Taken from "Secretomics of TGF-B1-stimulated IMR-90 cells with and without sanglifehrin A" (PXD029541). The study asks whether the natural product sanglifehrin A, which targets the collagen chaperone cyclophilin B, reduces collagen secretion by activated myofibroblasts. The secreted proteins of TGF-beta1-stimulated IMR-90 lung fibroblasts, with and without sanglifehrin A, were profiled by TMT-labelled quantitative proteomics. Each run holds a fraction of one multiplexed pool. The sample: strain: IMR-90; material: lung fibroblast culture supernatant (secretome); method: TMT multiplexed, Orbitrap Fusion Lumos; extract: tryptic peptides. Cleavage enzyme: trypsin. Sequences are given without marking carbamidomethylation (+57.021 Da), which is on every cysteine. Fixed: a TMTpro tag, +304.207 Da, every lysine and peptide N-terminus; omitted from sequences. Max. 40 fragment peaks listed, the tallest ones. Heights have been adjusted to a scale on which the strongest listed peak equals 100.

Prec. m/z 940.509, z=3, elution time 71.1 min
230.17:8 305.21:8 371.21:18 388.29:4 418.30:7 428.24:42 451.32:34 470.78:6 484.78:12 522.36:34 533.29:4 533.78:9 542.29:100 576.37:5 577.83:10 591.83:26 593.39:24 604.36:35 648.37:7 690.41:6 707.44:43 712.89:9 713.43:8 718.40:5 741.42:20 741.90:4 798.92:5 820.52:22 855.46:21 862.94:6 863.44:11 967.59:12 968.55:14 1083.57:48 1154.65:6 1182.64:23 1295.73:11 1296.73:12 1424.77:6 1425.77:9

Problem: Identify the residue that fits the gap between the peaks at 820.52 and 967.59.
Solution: That is a gap of 147.07, so it matches phenylalanine (F) (residue mass 147.07).

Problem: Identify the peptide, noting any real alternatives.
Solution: LGEHNIDVLEGNEQFINAAK - 99%

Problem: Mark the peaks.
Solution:
| m/z | ion |
|---|---|
| 542.29 | b7 2+ |
| 1083.57 | b7 |
| 707.44 | y4 |
| 428.24 | b5 2+ |
| 604.36 | b3 |
| 451.32 | y1 |
| 522.36 | y2 |
| 591.83 | b8 2+ |
| 593.39 | y3 |
| 1182.64 | b8 |
| 820.52 | y5 |
| 855.46 | b5 |
| 741.42 | b4 |
| 371.21 | b4 2+ |
| 968.55 | b6 |
| 967.59 | y6 |
| 1296.73 | b9 isotope |
| 484.78 | b6 2+ |
| 863.44 | b13 2+ isotope |
| 1295.73 | b9 |
| 533.78 | b7-NH3 2+ |
| 712.89 | b10 2+ |
| 1425.77 | b10 isotope |
| 713.43 | a4 |
| 305.21 | cleaved tag |
| 418.30 | b1 |
| 648.37 | b9 2+ |
| 1154.65 | a8 |
| 862.94 | b13 2+ |
| 1424.77 | b10 |
| 690.41 | y4-NH3 |
| 576.37 | a3 |
| 533.29 | b7-H2O 2+ |

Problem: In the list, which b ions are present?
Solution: b1, b3, b4, b5, b6, b7, b8, b9, b10 and b13.

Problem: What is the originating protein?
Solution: Trypsin (P00761, Sus scrofa), residues 58 to 77.